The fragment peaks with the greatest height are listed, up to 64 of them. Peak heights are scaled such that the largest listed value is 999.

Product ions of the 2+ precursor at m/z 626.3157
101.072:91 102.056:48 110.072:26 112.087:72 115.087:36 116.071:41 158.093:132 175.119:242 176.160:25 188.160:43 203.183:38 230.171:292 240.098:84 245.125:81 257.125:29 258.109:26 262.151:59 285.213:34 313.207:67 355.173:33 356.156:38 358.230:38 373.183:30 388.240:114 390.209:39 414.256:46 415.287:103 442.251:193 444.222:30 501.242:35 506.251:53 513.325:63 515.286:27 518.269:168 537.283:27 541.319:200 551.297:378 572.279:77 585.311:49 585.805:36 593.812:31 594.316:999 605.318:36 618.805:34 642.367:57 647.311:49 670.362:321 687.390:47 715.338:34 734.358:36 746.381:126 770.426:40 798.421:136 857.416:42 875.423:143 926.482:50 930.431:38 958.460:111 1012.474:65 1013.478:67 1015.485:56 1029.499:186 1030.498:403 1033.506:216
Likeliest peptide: (tmt)-M(ox)EVEQQSR, secure
Molecular formula: C47[13C]4H87N14[15N]O19S | Theoretical neutral mass: 1250.6128 Da | Share of listed intensity explained: 56% | Backbone bonds with an ion: 7 of 7 | Protein match: Unconventional myosin-XVIIIa (Myo18a, Q9JMH9) | Species: Mus musculus | Precursor neutral mass: 1250.617 Da | Order not shown by the fragments: none
Fragment ions: 175.119 = y1 +R, 262.151 = y2 +S, 390.209 = y3 +Q, 518.269 = y4 +Q, 647.311 = y5 +E, 746.381 = y6 +V, 875.423 = y7 +E, 506.251 = b2 +(tmt)-M(ox)E, 605.318 = b3 +V, 734.358 = b4 +E, 158.093 = y1-NH3, 245.125 = y2-NH3, 373.183 = y3-NH3, 501.242 = y4-NH3, 857.416 = y7-H2O, 442.251 = b2-CH4SO, 541.319 = b3-CH4SO, 670.362 = b4-CH4SO, 798.421 = b5-CH4SO, 926.482 = b6-CH4SO, 594.316 = precursor-CH4SO^2, 101.072 = immonium Q, 102.056 = immonium E, 112.087 = immonium R-NH3, 230.171 = tag ion

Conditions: Organism of origin: Mus musculus. The sample: material: skeletal muscle. Proteolysis: trypsin. Run on Q Exactive HF.